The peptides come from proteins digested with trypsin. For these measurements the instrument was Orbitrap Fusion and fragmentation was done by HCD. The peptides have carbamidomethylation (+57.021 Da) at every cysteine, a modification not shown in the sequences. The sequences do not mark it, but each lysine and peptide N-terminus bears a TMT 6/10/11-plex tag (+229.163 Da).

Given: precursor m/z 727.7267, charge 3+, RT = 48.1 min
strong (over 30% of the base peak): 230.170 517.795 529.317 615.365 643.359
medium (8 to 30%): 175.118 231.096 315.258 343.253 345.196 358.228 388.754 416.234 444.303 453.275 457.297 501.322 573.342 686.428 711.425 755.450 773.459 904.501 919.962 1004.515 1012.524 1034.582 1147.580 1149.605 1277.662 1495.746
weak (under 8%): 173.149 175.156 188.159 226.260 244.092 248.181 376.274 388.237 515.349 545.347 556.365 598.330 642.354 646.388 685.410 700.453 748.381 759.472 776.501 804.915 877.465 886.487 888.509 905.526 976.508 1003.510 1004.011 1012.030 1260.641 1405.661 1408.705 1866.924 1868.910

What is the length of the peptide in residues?
14 residues long.

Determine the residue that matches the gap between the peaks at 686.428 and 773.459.
The spacing comes out at 87.031. That corresponds to serine (S), residue mass 87.032.

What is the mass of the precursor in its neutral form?
2180.158 Da, from (m/z − 1.00728) × 3.

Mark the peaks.
y1 175.118
cleaved tag 230.170
internal TE 231.096
internal QD 244.092
a1 315.258
b1 343.253
y4++ 388.754
b2 444.303
y5++ 453.275
y2-NH3 515.349
y6++ 517.795
a3 545.347
b3 573.342
y3-NH3 646.388
b4 686.428
y10++ 748.381
b5-H2O 755.450
y4-NH3 759.472
b5 773.459
y4 776.501
y11++ 804.915
b6-H2O 886.487
y5-NH3 888.509
b6 904.501
y5 905.526
y13++ 919.962
b13++ 1004.011
b13++ M+1 1004.515
y6 1034.582
b8 1147.580
y7 1149.605
y8-NH3 1260.641
y8 1277.662
b10 1405.661
y9 1408.705
y10 1495.746

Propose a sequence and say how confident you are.
LTELSMQDEELMKR
P(correct): 99%

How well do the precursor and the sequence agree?
The error is -0.2 ppm, given a calculated m/z of 727.7268.

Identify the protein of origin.
Mitochondrial import inner membrane translocase subunit Tim10 (TIMM10, P62072), residues 69 to 82.

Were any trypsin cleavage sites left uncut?
Missed cleavage count: 1; located after K13.